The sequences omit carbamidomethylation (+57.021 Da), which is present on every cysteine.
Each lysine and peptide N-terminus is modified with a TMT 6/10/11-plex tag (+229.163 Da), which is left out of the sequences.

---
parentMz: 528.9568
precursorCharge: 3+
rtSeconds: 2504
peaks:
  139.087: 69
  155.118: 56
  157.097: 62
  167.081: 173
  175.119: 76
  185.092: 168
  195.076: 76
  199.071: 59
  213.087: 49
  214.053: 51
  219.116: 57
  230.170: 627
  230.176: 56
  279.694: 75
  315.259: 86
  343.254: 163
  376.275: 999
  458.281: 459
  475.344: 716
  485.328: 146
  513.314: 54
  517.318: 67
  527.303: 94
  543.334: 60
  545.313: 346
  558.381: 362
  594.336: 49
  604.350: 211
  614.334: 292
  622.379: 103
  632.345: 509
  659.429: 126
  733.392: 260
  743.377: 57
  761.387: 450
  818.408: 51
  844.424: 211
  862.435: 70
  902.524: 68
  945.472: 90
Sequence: LDSSETTM[Oxidation]VK
Estimated confidence: 99%
Theoretical neutral mass: 1583.8482 Da | Intensity explained: 81% | From protein: SUMO-activating enzyme subunit 1 (SAE1, Q9UBE0) | Residues: 199-208 | Precursor neutral mass: 1583.849 Da | Residues the ladder does not order: none
Assignments: {"intact tag": 230.170, "a1": 315.259, "b1": 343.254, "y1": 376.275, "b2": 458.281, "y2": 475.344, "a3": 517.318, "b3-18": 527.303, "b3": 545.313, "y3-64": 558.381, "a4": 604.350, "b4-18": 614.334, "y3": 622.379, "b4": 632.345, "y4-64": 659.429, "a5": 733.392, "b5-18": 743.377, "b5": 761.387, "b6-18": 844.424, "b6": 862.435, "b7-18": 945.472}

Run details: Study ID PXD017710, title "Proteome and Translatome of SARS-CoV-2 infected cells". The sample under study is from Homo sapiens. Sample details: run type: fraction series; material: cells; fraction: 3. Proteins were proteolysed with trypsin. Measured on Q Exactive HF (HCD).